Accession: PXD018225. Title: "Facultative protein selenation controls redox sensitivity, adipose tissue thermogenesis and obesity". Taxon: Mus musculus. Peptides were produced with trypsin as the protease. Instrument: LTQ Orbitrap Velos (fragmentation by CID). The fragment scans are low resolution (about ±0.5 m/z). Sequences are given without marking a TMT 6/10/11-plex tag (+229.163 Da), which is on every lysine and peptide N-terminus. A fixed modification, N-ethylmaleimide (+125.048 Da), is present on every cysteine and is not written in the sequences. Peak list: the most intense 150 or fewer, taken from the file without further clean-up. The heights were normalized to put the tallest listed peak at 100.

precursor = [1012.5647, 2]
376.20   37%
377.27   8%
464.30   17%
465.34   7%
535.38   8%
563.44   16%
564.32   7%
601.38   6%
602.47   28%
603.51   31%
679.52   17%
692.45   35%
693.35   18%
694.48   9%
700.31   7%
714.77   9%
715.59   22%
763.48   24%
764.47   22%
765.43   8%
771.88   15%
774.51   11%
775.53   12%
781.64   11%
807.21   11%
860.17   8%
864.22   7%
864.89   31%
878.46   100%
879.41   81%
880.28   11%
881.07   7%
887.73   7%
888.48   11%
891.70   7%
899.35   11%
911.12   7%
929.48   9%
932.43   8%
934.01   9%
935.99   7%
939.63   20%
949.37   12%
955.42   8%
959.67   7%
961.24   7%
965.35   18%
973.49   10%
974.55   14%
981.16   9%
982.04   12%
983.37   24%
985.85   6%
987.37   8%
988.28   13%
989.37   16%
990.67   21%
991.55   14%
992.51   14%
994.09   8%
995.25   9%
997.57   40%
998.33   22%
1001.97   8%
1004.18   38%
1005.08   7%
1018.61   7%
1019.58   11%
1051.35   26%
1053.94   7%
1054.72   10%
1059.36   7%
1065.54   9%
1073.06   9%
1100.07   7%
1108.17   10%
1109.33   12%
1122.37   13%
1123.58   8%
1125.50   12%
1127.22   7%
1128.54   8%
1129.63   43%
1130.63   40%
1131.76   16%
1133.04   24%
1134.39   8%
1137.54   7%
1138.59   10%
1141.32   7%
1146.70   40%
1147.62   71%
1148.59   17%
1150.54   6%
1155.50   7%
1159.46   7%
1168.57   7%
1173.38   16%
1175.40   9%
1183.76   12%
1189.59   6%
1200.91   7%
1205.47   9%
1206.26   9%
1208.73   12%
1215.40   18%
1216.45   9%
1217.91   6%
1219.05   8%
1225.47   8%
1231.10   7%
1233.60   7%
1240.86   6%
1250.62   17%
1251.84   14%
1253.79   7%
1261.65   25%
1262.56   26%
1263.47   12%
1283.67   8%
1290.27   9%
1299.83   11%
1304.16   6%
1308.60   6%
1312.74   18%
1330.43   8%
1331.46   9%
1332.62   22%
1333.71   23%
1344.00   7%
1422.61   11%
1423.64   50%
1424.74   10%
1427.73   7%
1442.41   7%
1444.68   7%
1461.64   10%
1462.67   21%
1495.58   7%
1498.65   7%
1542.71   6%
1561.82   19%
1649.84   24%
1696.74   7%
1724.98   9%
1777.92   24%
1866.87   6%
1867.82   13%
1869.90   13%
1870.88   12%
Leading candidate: AYVEAN[Deamidated]QMLGDLIK
Conf.: 95%
Calculated mass: 2023.1066 Da
Cleavages seen: 10 of 13
Observed mass: 2023.115 Da
Assigned peaks: 376.20 y1 | 377.27 y1+i | 464.30 b2 | 465.34 b2+i | 535.38 a3 | 563.44 b3 | 564.32 b3+i | 602.47 y3 | 692.45 b4 | 693.35 b4+i | 763.48 b5 | 774.51 y5 | 878.46 b6 | 887.73 y6 | 1018.61 y7 | 1129.63 y8-NH3 | 1137.54 b8 | 1146.70 y8 | 1233.60 b9-NH3 | 1250.62 b9 | 1261.65 y9 | 1332.62 y10 | 1333.71 y10+i | 1422.61 b11 | 1444.68 y11-NH3